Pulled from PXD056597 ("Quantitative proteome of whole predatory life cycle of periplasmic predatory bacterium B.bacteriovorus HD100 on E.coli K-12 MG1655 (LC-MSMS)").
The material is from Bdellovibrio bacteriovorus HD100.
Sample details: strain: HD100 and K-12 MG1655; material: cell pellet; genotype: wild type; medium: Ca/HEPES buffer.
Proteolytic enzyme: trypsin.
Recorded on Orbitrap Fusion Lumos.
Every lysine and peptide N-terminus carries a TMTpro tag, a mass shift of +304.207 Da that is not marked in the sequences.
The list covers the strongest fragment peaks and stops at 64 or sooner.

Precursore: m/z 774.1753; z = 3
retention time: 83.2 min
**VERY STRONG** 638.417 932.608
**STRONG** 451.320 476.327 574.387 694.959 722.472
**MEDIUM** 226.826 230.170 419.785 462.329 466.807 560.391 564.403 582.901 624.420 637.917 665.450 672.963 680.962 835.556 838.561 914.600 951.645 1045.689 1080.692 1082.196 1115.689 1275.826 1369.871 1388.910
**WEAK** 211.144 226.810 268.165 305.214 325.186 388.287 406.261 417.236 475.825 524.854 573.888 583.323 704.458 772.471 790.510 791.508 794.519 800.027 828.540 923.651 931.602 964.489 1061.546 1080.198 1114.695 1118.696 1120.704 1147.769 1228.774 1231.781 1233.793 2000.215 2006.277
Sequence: TKLPVQIPLGTLK
Match probability: 0.99
Molecular formula: C90[13C]21H193N19[15N]6O26
Theoretical neutral mass: 2319.5075 Da
Precursor error: -1.5 ppm
Bonds covered: 12 of 12
Precursor neutral mass: 2319.504 Da
Residues whose order the peaks leave open: none
What each peak is: LP internal 211.144 | PLG internal 268.165 | tag ion 305.214 | PVQ internal 325.186 | b(1) 406.261 | b(2)^2 419.785 | y(1) 451.320 | y(6)^2 466.807 | b(3)^2 476.327 | b(4)^2 524.854 | y(2) 564.403 | b(5)^2 574.387 | b(6)^2 638.417 | y(3) 665.450 | b(7)^2 694.959 | y(4)-H2O 704.458 | y(4) 722.472 | b(9)-NH3^2 791.508 | b(9)^2 800.027 | b(10)^2 828.540 | y(5) 835.556 | b(2) 838.561 | y(6)-H2O 914.600 | a(3) 923.651 | y(6) 932.608 | b(3) 951.645 | y(7) 1045.689 | b(5) 1147.769 | b(6) 1275.826 | y(10) 1369.871 | b(7) 1388.910